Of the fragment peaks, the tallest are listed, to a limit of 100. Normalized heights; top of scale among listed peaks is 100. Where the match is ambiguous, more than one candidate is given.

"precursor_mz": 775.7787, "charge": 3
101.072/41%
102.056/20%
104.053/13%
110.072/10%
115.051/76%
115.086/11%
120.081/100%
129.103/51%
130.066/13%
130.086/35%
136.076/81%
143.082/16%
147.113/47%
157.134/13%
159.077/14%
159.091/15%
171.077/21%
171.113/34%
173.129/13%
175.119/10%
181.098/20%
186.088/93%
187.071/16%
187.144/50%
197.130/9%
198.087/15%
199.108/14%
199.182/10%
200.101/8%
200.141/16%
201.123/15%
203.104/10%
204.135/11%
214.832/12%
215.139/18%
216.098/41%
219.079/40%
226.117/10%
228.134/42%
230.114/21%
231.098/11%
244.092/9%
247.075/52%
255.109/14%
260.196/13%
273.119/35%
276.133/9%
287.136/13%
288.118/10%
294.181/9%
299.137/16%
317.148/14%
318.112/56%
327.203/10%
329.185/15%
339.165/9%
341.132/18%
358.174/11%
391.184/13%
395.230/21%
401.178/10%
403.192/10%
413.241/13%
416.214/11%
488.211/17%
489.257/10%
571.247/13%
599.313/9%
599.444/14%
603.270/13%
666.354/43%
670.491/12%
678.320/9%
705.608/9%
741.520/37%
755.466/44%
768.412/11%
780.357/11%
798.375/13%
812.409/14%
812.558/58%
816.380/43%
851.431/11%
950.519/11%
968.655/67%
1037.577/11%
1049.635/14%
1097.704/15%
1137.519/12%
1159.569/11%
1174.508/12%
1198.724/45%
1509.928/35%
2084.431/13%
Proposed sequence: [+43.0058]-AASQSTQVPTITEGVAAALLLLK
Confidence: secure
Chemical formula: C102H177N27O34 | Monoisotopic mass: 2324.2951 Da | Explained intensity: 49% | Backbone bonds with an ion: 16 of 22 | Stretches of unproven order: T6-V8, P9-I11, G14-V15
Marked peaks:
mz,ion
101.072,Q immonium
102.056,E immonium
115.051,b1+
129.103,y1-H2O+
130.086,y1-NH3+
147.113,y1+
186.088,b2+
187.144,y3++
228.134,internal GVA
255.109,b3-H2O+
260.196,y2+
273.119,b3+
287.136,internal ASQ
288.118,internal TEG
299.137,internal QST-H2O
317.148,internal QST
327.203,internal AAAL
329.185,internal TQV
401.178,b4+
413.241,internal PTIT
416.214,internal STQV
488.211,b5+
571.247,b6-H2O+
599.444,y5+
670.491,y6+
741.520,y7+
755.466,y15++
798.375,b8-H2O+
812.558,y8+
816.380,b8+
968.655,y10+
1097.704,y11+
1198.724,y12+
1509.928,y15+

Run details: Origin (species): Homo sapiens. Conditions of this sample: material: cell line; strain: IGROV1CP. The protein sample was treated with trypsin for digestion. These are HCD spectra.